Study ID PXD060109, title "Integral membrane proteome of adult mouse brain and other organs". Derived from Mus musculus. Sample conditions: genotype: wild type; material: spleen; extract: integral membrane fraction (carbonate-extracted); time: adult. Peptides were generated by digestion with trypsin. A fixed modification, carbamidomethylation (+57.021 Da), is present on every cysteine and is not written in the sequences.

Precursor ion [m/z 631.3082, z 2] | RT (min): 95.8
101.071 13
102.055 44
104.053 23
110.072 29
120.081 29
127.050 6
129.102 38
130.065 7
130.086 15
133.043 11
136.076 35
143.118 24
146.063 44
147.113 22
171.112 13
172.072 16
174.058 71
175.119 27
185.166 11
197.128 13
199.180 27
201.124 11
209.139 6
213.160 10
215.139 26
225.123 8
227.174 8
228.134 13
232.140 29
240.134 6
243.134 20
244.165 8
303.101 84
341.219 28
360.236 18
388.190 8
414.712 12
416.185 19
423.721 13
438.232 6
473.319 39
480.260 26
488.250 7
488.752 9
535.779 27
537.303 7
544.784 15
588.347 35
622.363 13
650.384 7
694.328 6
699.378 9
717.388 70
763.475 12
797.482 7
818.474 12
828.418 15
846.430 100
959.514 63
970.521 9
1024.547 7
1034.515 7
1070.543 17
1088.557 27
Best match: [Acetyl]-MELEEDLKGR
Conf.: 99%
Other contenders: none close
Mass error: -0.1 ppm; Matched intensity: 64%; Bonds covered: 9 of 9; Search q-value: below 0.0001; Protein match: ATP-dependent translocase ABCB1 (Abcb1a, P21447); Species: Mus musculus; Observed mass: 1260.602 Da; Residues the ladder does not order: none
Fragment ions: y7 (846.430) | b2 (303.101) | b1 (174.058) | y6 (717.388) | y8 (959.514) | Imm-E (102.055) | a1 (146.063) | y4 (473.319) | y5 (588.347) | y2 (232.140) | y9 (1088.557) | y1 (175.119) | y9-H2O^2 (535.779) | int(EL-CO) (215.139) | y8^2 (480.260) | Imm-M (104.053) | int(EL) (243.134) | b3 (416.185) | y3 (360.236) | y9-H2O (1070.543) | y7-H2O (828.418) | y9^2 (544.784) | y7^2 (423.721) | y7-H2O^2 (414.712) | y6-H2O (699.378) | a3 (388.190) | int(EL-H2O) (225.123)